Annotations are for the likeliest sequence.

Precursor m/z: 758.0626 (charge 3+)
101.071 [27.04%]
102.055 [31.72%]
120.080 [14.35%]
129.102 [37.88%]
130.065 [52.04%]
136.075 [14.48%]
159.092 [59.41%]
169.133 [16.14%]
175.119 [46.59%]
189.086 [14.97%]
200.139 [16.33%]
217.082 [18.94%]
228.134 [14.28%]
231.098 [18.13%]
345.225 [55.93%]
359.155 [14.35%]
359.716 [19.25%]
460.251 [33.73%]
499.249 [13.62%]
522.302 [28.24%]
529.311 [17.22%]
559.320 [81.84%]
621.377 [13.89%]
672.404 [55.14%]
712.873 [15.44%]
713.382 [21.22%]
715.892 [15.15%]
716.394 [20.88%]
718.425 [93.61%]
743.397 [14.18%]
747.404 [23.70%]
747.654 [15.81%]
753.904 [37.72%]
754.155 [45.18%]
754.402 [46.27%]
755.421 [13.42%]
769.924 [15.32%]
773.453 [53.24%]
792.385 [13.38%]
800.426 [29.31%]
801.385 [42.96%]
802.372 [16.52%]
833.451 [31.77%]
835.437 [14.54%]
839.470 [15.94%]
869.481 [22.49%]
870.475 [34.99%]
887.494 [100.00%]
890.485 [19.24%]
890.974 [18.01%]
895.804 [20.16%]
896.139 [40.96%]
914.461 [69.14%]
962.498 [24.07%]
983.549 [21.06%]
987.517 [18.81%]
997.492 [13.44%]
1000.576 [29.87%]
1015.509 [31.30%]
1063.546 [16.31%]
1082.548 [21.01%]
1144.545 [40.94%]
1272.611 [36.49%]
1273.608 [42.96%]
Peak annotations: [(175.12, "y1 +R"), (345.23, "y3 +AV"), (460.25, "y4 +D"), (559.32, "y5 +V"), (672.40, "y6 +I"), (773.45, "y7 +T"), (887.49, "y8 +N"), (1000.58, "y9 +L"), (217.08, "b2 +SE"), (914.46, "b8"), (1015.51, "b9 +T"), (1144.55, "b10 +E"), (1272.61, "b11 +Q"), (869.48, "y8-H2O"), (870.48, "y8-NH3"), (983.55, "y9-NH3"), (997.49, "b9-H2O"), (499.25, "b9-H2O 2+"), (792.39, "b14-NH3 2+"), (189.09, "a2"), (987.52, "a9"), (231.10, "TE internal"), (359.16, "TEQ internal"), (101.07, "Q immonium"), (102.06, "E immonium"), (1273.61, "b11 iso1")]
First choice: SEEVREALTEQLNTIVDAVR
Match probability: 99%
Other candidates: nothing close
Mods: none
Molecular formula: C95H162N28O36
Calculated mass: 2271.1707 Da
Mass error: -2.1 ppm
Cleavages seen: 12 of 19
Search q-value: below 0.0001
Measured neutral mass: 2271.166 Da
Order not fixed by the main ion series: S1-E2, E3-L8, A18-V19
Further peaks fit a co-eluting peptide: NIVRELNNEKVDILEWTEDPVTFVR/4 at m/z 757.90, with b2 228.13, y4 522.30, y6 718.43, y7 833.45, b7 839.47, y8 962.50, y9 1063.55

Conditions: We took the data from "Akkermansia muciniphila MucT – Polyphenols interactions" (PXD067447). Species sampled: Akkermansia muciniphila ATCC BAA-835. Protein cleavage by trypsin. Spectra from Orbitrap Exploris 480, fragmentation method HCD.